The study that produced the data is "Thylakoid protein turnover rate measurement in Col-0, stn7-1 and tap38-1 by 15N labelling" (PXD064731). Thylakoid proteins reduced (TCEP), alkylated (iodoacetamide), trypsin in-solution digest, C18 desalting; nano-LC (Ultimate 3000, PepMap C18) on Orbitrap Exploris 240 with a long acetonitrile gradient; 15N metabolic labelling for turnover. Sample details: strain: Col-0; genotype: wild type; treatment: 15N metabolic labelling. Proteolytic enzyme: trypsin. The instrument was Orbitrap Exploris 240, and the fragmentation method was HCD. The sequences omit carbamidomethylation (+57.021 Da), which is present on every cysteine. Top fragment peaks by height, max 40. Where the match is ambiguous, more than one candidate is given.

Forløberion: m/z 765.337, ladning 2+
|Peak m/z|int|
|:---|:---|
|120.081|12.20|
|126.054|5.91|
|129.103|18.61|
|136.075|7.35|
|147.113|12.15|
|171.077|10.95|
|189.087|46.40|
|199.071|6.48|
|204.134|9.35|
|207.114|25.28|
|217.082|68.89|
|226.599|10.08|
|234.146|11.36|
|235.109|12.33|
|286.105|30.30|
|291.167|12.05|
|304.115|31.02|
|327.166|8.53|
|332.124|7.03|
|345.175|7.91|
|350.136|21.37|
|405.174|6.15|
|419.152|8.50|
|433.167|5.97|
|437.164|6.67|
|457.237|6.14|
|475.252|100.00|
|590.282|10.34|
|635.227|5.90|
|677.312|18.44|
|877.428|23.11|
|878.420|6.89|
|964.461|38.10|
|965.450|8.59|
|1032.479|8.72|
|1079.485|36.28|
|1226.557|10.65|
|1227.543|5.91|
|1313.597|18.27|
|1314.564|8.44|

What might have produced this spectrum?
SESFDSISSDPSSGK
Match confidence: firm
Next best: none close

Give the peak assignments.
y1	147.113
y2	204.134
y3	291.167
y5	475.252
y6	590.282
y7	677.312
y9	877.428
y10	964.461
y11	1079.485
y12	1226.557
y13	1313.597
b2	217.082
b3	304.115
y1-H2O	129.103
y5-H2O	457.237
b2-H2O	199.071
b3-H2O	286.105
b6-H2O	635.227
a2	189.087
int(SF-CO)	207.114
int(SF)	235.109
int(SFD-H2O)	332.124
int(SFD)	350.136
int(SFDS)	437.164
imm(F)	120.081

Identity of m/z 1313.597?
Ion: y13. m/z: 1313.597. Corresponds to the last 13 residues (SFDSISSDPSSGK), charge 1+.

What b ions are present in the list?
b2 and b3.

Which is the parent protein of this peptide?
Rhodanese-like domain-containing protein 4A, chloroplastic (STR4A, Q56XR7), residues 62 to 76.